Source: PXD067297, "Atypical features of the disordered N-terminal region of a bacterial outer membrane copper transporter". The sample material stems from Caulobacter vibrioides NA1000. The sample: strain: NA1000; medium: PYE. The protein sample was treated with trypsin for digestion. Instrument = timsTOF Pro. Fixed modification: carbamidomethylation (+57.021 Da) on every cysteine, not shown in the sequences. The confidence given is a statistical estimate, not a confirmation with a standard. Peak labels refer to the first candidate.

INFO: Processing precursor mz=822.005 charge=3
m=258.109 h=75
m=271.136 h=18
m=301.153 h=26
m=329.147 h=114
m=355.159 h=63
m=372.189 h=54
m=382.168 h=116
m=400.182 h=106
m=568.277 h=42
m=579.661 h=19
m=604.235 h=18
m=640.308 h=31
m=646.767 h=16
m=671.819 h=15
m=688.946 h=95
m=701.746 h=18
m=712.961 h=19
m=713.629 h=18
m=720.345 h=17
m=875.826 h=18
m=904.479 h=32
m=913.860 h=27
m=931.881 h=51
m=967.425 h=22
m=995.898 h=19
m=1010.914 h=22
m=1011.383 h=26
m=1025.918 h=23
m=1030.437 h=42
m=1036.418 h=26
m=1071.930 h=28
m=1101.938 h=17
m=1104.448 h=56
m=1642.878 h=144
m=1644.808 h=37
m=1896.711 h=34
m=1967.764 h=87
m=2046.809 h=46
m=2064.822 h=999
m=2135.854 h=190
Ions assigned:
* 1896.711 = y19
* 1967.764 = y20
* 2064.822 = y21
* 2135.854 = y22
* 258.109 = b3
* 329.147 = b4
* 400.182 = b5
* 568.277 = b7
* 2046.809 = y21-H2O
* 382.168 = b5-H2O
* 372.189 = a5
Putative peptide: AGEAAPAAAETPAEEAPAAETEEGEG with a potassium ion in place of a proton (+37.956 Da); the site is not settled
Confidence in the match: low, 40%
Also possible: another sequence or form - low, 60%